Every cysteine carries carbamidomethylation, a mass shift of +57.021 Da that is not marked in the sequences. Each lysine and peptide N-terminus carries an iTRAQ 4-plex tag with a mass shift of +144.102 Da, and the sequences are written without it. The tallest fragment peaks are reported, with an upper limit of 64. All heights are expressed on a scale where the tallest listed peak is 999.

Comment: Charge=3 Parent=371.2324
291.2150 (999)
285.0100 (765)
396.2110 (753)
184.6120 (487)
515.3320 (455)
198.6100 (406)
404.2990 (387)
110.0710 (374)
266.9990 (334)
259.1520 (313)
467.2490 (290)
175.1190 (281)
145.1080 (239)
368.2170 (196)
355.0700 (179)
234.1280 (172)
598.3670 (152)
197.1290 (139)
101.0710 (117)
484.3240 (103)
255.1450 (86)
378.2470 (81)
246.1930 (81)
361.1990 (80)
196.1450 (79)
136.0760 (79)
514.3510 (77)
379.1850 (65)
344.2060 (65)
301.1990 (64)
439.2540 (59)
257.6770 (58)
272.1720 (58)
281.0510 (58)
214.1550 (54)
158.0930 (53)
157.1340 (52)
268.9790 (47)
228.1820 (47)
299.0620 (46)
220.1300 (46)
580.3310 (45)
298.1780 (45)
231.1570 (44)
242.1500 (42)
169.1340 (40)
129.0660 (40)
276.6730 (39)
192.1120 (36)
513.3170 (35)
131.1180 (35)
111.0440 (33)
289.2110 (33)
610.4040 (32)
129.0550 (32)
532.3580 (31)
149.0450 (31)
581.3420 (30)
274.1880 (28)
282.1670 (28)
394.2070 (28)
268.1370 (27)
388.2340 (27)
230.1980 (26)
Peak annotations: 101.07 immonium Q | 110.07 immonium H | 145.11 cleaved tag | 198.61 b2++ | 214.16 int. LQ-CO | 231.16 a1 | 234.13 b3++ | 242.15 int. LQ | 259.15 b1 | 274.19 y1-NH3 | 291.22 y1 | 368.22 a2 | 379.19 b2-NH3 | 396.21 b2 | 404.30 y2 | 439.25 a3 | 467.25 b3 | 514.35 y3-H2O | 515.33 y3-NH3 | 532.36 y3 | 580.33 b4
Sequences that fit:
  NHALQIK, secure, 99%
Elemental formula: C44[13C]6H86N14[15N]2O12; Monoisotopic mass: 1110.6753 Da; Error: +0.1 ppm; Matched intensity: 56%; Backbone bonds with an ion: 6 of 6; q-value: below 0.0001; Protein: GDP-Man:Man(3)GlcNAc(2)-PP-Dol alpha-1,2-mannosyltransferase (Alg11, Q3TZM9); Protein's organism: Mus musculus; Observed mass: 1110.675 Da; Stretches of unproven order: none

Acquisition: Species of origin: Mus musculus. The digesting enzyme was trypsin. Measured on Q Exactive.